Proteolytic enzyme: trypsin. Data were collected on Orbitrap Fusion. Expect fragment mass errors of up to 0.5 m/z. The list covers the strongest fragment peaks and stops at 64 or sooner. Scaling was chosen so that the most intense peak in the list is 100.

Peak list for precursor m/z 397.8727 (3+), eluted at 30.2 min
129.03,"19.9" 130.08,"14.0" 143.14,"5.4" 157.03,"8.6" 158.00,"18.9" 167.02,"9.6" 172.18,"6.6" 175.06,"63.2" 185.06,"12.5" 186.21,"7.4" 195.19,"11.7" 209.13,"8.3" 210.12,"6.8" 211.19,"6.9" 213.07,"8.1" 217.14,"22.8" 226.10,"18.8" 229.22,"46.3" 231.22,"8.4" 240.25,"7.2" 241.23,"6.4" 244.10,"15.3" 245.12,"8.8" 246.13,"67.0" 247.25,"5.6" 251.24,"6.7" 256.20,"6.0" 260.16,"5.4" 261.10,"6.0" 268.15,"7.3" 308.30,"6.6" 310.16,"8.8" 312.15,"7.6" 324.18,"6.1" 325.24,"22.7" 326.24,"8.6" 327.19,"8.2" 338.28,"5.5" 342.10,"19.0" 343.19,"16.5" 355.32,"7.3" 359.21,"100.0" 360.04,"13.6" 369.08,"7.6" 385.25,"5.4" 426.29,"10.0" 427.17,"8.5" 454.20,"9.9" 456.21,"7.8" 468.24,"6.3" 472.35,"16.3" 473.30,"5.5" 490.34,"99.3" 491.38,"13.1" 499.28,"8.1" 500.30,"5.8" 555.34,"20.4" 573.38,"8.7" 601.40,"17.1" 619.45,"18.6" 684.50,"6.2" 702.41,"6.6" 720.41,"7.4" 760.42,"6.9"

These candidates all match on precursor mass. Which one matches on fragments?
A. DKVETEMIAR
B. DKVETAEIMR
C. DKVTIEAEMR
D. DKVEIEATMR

Best fit: A
b and y ions that find a matching peak: 13 for A, 10 for B, 4 for C and 6 for D.

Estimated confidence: 99%
Assigned peaks:
- 359.21: y3
- 490.34: y4
- 246.13: y2
- 175.06: y1
- 325.24: b3-H2O
- 226.10: b2-H2O
- 619.45: y5
- 472.35: b4 or y4-H2O
- 244.10: b2
- 360.04: y3 M+1
- 491.38: y4 M+1
- 454.20: b4-H2O
- 310.16: y5(2+)
- 573.38: b5
- 720.41: y6
- 172.18: b3(2+)
- 702.41: b6